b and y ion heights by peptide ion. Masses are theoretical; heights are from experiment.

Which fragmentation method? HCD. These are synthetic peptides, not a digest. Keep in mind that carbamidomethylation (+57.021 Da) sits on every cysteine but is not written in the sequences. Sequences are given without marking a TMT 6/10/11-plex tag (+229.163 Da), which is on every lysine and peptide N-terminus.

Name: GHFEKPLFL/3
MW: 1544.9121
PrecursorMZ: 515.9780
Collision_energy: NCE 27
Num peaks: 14
132.102 2 y1
212.629 1 b2^2+
279.170 14 y2
286.163 3 b3^2+
350.684 10 b4^2+
424.251 11 b2
489.307 19 y4
529.313 100 b5^2+
571.319 1 b3
577.840 1 b6^2+
634.382 21 b7^2+
700.362 2 b4
707.916 6 b8^2+
846.565 3 y5

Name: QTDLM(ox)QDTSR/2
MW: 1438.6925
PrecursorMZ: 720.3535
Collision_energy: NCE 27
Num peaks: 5
358.229 25 b1
363.199 100 y3
574.303 100 b3
866.404 75 y7
1077.508 50 b7

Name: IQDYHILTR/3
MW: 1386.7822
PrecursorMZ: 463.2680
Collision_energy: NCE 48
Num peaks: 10
175.119 52 y1
276.167 16 y2
320.200 5 y5^2+
343.254 47 b1
389.251 36 y3
471.313 28 b2
502.335 41 y4
586.340 100 b3
639.394 7 y5
749.403 7 b4

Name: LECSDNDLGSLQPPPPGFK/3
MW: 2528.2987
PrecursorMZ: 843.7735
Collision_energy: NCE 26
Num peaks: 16
339.213 2 y4^2+
376.276 3 y1
387.739 20 y5^2+
436.266 19 y6^2+
484.792 100 y7^2+
548.821 3 y8^2+
677.418 4 y4
774.471 16 y5
871.524 14 y6
968.577 43 y7
1063.456 9 b7
1176.540 3 b8
1233.562 3 b9
1320.594 3 b10
1433.678 3 b11
1561.737 12 b12